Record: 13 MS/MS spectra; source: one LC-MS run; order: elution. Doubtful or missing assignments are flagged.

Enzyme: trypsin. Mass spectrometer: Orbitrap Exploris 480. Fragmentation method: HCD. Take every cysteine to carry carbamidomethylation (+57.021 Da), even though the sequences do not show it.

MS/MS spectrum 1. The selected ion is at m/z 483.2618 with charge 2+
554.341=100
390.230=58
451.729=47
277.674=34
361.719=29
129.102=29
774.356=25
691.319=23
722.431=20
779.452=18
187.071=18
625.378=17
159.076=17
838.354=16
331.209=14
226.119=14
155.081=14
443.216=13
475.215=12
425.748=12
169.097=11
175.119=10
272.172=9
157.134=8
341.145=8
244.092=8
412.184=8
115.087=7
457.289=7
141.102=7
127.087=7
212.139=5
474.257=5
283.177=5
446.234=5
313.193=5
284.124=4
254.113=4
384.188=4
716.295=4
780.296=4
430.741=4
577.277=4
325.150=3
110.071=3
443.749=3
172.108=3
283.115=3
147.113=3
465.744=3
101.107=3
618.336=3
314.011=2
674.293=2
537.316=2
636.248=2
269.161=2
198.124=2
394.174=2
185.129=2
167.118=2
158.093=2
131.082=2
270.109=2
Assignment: DAGPAPGKPR
Confidence: very strong, 99%
Other possibilities: nothing close
Modified residues: none
Molecular formula: C41H68N14O13
Identified fragments:
175.119: y1
272.172: y2
457.289: y4
554.341: y5
277.674: y5^2
625.378: y6
313.193: y6^2
722.431: y7
361.719: y7^2
779.452: y8
390.230: y8^2
425.748: y9^2
187.071: b2
244.092: b3
341.145: b4
412.184: b5
158.093: y1-NH3
537.316: y5-NH3
269.161: y5-NH3^2
394.174: b5-H2O
159.076: a2
384.188: a5
474.257: precursor-H2O^2
127.087: int GP-CO
141.102: int PA-CO
155.081: int GP
169.097: int PA
226.119: int AGP
283.177: int PGK
101.107: imm K

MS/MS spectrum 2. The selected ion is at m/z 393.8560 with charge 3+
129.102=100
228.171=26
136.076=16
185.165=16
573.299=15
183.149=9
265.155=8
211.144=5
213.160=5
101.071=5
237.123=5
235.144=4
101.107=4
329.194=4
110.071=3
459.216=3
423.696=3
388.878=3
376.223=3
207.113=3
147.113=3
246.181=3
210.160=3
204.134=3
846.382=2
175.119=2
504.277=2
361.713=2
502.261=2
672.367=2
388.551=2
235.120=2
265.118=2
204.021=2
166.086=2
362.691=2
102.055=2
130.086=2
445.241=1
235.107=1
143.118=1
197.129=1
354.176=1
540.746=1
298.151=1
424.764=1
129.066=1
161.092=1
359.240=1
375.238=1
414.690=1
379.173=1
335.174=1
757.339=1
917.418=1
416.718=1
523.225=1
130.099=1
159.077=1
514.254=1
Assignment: VYAGEQHPHAA
Confidence: moderate, 75%
Other possibilities: nothing close
Identified fragments:
161.092: y2
298.151: y3
846.382: y8
423.696: y8^2
917.418: y9
459.216: y9^2
540.746: y10^2
414.690: y8-H2O^2
235.144: a2
101.071: imm Q
102.055: imm E
110.071: imm H
136.076: imm Y

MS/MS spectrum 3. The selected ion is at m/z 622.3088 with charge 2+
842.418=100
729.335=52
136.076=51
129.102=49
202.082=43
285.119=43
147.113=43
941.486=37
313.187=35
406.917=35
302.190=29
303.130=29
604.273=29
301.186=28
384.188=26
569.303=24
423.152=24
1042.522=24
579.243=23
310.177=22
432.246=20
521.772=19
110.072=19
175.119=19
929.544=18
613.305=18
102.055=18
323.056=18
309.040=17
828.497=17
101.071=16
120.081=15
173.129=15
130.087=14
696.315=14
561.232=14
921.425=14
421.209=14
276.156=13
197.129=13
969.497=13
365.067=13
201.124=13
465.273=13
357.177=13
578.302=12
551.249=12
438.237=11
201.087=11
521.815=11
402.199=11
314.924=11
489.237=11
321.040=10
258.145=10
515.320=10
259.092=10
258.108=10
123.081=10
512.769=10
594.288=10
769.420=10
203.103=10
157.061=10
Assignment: SNTVICHGVEK
Confidence: very strong, 99%
Other possibilities: nothing close
Modified residues: only the fixed ones
Molecular formula: C51H86N16O18S
Identified fragments:
147.113: y1
276.156: y2
432.246: y4
569.303: y5
729.335: y6
842.418: y7
941.486: y8
521.772: y9^2
202.082: b2
303.130: b3
402.199: b4
129.102: y1-H2O
130.087: y1-NH3
258.145: y2-H2O
512.769: y9-H2O^2
285.119: b3-H2O
384.188: b4-H2O
613.305: precursor-H2O^2
173.129: int TV-CO
201.124: int TV
102.055: imm E
110.072: imm H

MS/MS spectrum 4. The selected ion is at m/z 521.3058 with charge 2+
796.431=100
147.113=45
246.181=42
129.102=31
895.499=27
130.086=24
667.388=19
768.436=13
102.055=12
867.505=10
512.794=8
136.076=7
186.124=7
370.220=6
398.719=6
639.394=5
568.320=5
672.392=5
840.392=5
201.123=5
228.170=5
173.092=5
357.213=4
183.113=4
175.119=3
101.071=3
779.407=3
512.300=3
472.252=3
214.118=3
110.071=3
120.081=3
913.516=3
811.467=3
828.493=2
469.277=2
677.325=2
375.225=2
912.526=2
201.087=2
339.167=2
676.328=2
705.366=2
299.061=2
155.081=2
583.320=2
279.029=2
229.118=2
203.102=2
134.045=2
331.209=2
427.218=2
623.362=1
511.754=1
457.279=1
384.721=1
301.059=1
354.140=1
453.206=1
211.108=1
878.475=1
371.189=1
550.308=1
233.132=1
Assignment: NVRPTVEVK
Confidence: very strong, 99%
Other possibilities: nothing close
Modified residues: none
Molecular formula: C45H80N14O14
Identified fragments:
147.113: y1
246.181: y2
375.225: y3
672.392: y6
828.493: y7
214.118: b2
370.220: b3
568.320: b5
667.388: b6
796.431: b7
398.719: b7^2
895.499: b8
129.102: y1-H2O
130.086: y1-NH3
228.170: y2-H2O
357.213: y3-H2O
811.467: y7-NH3
550.308: b5-H2O
779.407: b7-NH3
878.475: b8-NH3
186.124: a2
639.394: a6
768.436: a7
867.505: a8
512.300: precursor-H2O^2
512.794: precursor-NH3^2
183.113: int TV-H2O
201.123: int TV
211.108: int VE-H2O
229.118: int VE
427.218: int PTVE
102.055: imm E

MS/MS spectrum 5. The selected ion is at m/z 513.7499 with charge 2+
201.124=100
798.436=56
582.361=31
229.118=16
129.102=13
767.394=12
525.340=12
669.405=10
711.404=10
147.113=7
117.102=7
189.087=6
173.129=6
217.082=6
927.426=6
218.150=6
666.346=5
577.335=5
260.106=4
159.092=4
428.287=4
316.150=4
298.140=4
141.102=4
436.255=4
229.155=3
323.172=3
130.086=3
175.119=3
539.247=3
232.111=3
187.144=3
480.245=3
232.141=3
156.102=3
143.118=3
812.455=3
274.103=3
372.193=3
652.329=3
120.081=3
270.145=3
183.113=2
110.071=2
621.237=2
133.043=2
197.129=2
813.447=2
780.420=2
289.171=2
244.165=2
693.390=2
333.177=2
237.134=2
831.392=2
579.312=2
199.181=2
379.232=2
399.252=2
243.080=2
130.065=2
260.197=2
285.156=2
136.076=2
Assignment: VCTSVFDAK
Confidence: very strong, 99%
Other possibilities: nothing close
Modified residues: only the fixed ones
Molecular formula: C44H71N11O15S
Identified fragments:
147.113: y1
218.150: y2
333.177: y3
480.245: y4
579.312: y5
666.346: y6
767.394: y7
927.426: y8
260.106: b2
129.102: y1-H2O
130.086: y1-NH3
201.124: y2-NH3
316.150: y3-NH3
232.111: a2
120.081: imm F
133.043: imm C(cam)

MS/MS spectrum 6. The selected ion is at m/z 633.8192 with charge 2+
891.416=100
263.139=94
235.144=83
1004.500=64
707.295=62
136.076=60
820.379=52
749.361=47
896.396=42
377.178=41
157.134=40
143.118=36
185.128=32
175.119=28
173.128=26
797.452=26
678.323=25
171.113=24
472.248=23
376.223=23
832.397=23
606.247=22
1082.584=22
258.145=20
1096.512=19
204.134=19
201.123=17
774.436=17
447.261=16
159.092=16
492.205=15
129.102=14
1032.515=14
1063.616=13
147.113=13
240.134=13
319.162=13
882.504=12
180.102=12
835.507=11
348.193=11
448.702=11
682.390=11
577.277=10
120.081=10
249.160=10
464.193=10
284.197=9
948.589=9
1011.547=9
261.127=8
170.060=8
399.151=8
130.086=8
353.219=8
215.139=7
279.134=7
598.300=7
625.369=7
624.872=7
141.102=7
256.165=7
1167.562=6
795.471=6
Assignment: VYIALTNN(+0.98)SDR
Confidence: very strong, 99%
Other possibilities: nothing close
Modified residues: deamidation on N8
Molecular formula: C54H87N15O20
Identified fragments:
175.119: y1
377.178: y3
492.205: y4
606.247: y5
707.295: y6
820.379: y7
891.416: y8
1004.500: y9
1167.562: y10
263.139: b2
376.223: b3
447.261: b4
235.144: a2
157.134: int IA-CO
185.128: int IA
215.139: int LT
348.193: int YIA
136.076: imm Y

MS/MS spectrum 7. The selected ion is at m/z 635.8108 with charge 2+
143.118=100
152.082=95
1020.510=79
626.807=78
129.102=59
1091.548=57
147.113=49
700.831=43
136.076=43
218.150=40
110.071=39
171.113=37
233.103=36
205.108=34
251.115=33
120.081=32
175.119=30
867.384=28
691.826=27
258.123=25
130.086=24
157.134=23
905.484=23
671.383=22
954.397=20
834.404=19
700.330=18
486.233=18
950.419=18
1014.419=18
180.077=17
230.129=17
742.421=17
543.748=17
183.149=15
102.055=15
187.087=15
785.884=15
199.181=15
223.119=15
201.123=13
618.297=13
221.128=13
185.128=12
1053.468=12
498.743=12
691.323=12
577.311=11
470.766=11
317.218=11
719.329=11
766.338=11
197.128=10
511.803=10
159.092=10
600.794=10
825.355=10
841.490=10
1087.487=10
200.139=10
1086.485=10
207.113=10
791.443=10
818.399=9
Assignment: ALDHCVEEVAK
Confidence: very strong, 99%
Other possibilities: nothing close
Modified residues: only the fixed ones
Molecular formula: C53H87N15O19S
Identified fragments:
147.113: y1
218.150: y2
317.218: y3
834.404: y7
486.233: y8^2
1086.485: y9
543.748: y9^2
185.128: b2
825.355: b7
954.397: b8
1053.468: b9
129.102: y1-H2O
130.086: y1-NH3
200.139: y2-H2O
201.123: y2-NH3
157.134: a2
626.807: precursor-H2O^2
102.055: imm E
110.071: imm H
1087.487: y9 M+1

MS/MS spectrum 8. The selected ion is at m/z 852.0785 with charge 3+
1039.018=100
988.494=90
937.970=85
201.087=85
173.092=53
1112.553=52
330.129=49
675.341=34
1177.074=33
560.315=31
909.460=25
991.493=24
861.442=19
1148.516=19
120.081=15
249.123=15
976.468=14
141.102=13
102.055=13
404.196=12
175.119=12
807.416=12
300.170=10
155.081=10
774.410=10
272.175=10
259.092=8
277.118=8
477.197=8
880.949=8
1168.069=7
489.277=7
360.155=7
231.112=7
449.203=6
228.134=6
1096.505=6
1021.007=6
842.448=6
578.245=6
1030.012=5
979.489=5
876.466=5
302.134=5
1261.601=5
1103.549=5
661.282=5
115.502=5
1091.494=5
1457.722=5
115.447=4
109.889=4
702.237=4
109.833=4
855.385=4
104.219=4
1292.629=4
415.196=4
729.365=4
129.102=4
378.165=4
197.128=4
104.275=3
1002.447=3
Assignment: AEEFTTGGFRPVIGDDSVDASQVR with an M+1 precursor
Confidence: very strong, 99%
Other possibilities: nothing close
Modified residues: none
Molecular formula: C109H169N31O40
Identified fragments:
175.119: y1
489.277: y4
560.315: y5
675.341: y6
774.410: y7
861.442: y8
976.468: y9
1091.494: y10
1148.516: y11
1261.601: y12
1457.722: y14
729.365: y14^2
807.416: y15^2
880.949: y16^2
909.460: y17^2
937.970: y18^2
988.494: y19^2
1039.018: y20^2
1112.553: y21^2
1177.074: y22^2
201.087: b2
330.129: b3
477.197: b4
578.245: b5
1096.505: b10
1292.629: b12
979.489: y19-H2O^2
1030.012: y20-H2O^2
1103.549: y21-H2O^2
1168.069: y22-H2O^2
661.282: b6-H2O
173.092: a2
302.134: a3
449.203: a4
197.128: int PV
228.134: int QV
231.112: int FT-H2O
249.123: int FT
259.092: int EE
277.118: int EF
360.155: int EFT-H2O
378.165: int EFT
102.055: imm E
120.081: imm F

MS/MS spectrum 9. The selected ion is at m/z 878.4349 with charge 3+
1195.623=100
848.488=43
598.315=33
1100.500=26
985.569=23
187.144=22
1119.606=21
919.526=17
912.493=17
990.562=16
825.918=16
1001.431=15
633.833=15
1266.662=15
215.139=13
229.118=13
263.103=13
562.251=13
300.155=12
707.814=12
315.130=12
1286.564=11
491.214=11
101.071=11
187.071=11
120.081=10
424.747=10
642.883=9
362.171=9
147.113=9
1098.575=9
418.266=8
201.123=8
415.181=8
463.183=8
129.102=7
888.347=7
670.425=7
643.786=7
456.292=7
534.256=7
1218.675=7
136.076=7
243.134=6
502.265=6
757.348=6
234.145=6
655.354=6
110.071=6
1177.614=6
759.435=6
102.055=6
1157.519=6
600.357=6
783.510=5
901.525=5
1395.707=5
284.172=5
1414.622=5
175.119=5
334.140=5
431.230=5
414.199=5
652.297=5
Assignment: TSGGGDHFELVGEQVEAAPYGIAISK with an M+1 precursor
Confidence: very strong, 99%
Other possibilities: nothing close
Modified residues: none
Molecular formula: C116H178N30O40
Identified fragments:
147.113: y1
234.145: y2
418.266: y4
848.488: y8
424.747: y8^2
919.526: y9
990.562: y10
1119.606: y11
1218.675: y12
888.347: b9
1001.431: b10
1100.500: b11
1157.519: b12
1286.564: b13
643.786: b13^2
1414.622: b14
707.814: b14^2
757.348: b15^2
129.102: y1-H2O
201.123: y4-NH3^2
300.155: int VEA
315.130: int GEQ
414.199: int VGEQ
431.230: int PYGI
502.265: int PYGIA
101.071: imm Q
102.055: imm E
110.071: imm H
120.081: imm F
136.076: imm Y

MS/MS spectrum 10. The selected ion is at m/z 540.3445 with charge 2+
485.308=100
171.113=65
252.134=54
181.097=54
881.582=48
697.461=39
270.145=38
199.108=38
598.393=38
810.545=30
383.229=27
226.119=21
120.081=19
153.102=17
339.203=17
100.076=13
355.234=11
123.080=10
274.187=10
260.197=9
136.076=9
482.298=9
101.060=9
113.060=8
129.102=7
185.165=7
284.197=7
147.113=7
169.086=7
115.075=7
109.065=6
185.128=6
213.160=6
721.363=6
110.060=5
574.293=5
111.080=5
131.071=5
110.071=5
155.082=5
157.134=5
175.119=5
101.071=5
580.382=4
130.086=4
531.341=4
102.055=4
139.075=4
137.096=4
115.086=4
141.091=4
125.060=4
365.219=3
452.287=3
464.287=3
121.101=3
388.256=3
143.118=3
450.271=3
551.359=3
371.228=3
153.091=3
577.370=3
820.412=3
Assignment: (+26.02)-ATALVLPQLK
Confidence: moderate, 75%
Other possibilities: nothing close
Identified fragments:
147.113: y1
260.197: y2
388.256: y3
485.308: y4
598.393: y5
697.461: y6
810.545: y7
881.582: y8
199.108: b2
270.145: b3
383.229: b4
482.298: b5
129.102: y1-H2O
130.086: y1-NH3
371.228: y3-NH3
181.097: b2-H2O
252.134: b3-H2O
365.219: b4-H2O
464.287: b5-H2O
577.370: b6-H2O
171.113: a2
355.234: a4
531.341: precursor-H2O^2
157.134: int AL-CO
185.128: int AL
185.165: int LV-CO
213.160: int LV
226.119: int PQ
284.197: int ALV
339.203: int LPQ
452.287: int LPQL
101.071: imm Q

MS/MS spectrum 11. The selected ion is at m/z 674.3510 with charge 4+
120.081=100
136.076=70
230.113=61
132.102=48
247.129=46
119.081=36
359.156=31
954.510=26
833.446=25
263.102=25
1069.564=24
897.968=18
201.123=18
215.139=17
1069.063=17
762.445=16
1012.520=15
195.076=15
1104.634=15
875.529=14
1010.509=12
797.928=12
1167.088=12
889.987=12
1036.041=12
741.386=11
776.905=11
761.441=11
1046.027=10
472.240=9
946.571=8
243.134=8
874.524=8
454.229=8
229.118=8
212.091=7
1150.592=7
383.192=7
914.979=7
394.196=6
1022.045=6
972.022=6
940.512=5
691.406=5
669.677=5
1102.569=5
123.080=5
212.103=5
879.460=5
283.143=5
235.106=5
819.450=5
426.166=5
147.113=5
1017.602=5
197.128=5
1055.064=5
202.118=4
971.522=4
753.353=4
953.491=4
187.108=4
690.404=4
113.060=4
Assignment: TQEIAPIQLRPHPHEFELYFDL with an M+1 precursor
Confidence: strong, 90%
Other possibilities: nothing close
Modified residues: none
Molecular formula: C126H185N31O35
Identified fragments:
132.102: y1
247.129: y2
394.196: y3
741.386: y18^3
230.113: b2
359.156: b3
472.240: b4
1012.520: b17^2
1069.063: b18^2
1150.592: b19^2
229.118: y2-H2O
1102.569: y18-H2O^2
212.103: b2-H2O
454.229: b4-H2O
202.118: a2
215.139: int EI-CO
235.106: int FD-CO
243.134: int EI
263.102: int FD
426.166: int YFD
753.353: int PHEFEL
120.081: imm F
136.076: imm Y
1069.564: b18^2 M+1

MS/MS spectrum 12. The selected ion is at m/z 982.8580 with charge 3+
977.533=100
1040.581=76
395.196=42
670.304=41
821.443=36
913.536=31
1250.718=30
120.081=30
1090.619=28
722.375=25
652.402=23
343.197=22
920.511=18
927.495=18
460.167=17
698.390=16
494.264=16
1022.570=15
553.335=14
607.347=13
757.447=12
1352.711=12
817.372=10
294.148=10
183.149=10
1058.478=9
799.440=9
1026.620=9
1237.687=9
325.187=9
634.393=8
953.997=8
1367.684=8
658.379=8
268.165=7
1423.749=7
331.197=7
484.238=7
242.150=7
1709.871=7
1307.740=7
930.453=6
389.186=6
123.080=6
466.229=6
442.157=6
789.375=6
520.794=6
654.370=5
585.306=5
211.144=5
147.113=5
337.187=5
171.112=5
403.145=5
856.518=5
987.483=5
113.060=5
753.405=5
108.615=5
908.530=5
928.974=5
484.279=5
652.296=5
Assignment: LGATPIVMQLPIGSEADFQGVVDLVTM(+15.99)K with an M+1 precursor
Confidence: strong, 90%
Other possibilities: nothing close
Modified residues: oxidation on M27
Molecular formula: C131H217N31O41S2
Identified fragments:
147.113: y1
294.148: y2
395.196: y3
494.264: y4
607.347: y5
722.375: y6
821.443: y7
920.511: y8
977.533: y9
1367.684: y12
1352.711: y25^2
171.112: b2
242.150: b3
343.197: b4
553.335: b6
652.402: b7
331.197: y3-CH4SO
658.379: y6-CH4SO
757.447: y7-CH4SO
856.518: y8-CH4SO
913.536: y9-CH4SO
325.187: b4-H2O
634.393: b7-H2O
183.149: int PI-CO
211.144: int PI
268.165: int PIG
403.145: int SEAD
484.238: int PIGSE
120.081: imm F

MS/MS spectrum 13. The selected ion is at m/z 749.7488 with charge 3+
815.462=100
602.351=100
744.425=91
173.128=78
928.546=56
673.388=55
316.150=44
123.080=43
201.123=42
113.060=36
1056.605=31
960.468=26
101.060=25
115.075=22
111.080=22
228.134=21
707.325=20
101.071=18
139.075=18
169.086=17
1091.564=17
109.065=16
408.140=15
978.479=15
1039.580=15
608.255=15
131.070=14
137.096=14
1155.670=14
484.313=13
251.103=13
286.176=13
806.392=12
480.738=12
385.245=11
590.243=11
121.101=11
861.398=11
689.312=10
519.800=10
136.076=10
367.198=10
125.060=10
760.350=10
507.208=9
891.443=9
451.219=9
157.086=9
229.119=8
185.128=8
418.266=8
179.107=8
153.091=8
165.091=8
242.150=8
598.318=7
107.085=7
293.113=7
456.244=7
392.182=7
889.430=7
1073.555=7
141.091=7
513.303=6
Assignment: SLDYEVVTALVQLAAAPSSLAK with an M+1 precursor
Confidence: very strong, 99%
Other possibilities: nothing close
Modified residues: none
Molecular formula: C101H168N24O33
Identified fragments:
418.266: y4
602.351: y6
673.388: y7
744.425: y8
815.462: y9
928.546: y10
1056.605: y11
1155.670: y12
201.123: b2
316.150: b3
608.255: b5
707.325: b6
806.392: b7
978.479: b9
1091.564: b10
1039.580: y11-NH3
519.800: y11-H2O^2
590.243: b5-H2O
689.312: b6-H2O
889.430: b8-H2O
960.468: b9-H2O
1073.555: b10-H2O
173.128: a2
185.128: int AL
228.134: int VQ
229.119: int LD
242.150: int QL
286.176: int TAL
293.113: int YE
385.245: int VTAL
392.182: int LDY
408.140: int DYE
456.244: int PSSLA
507.208: int DYEV
101.071: imm Q
136.076: imm Y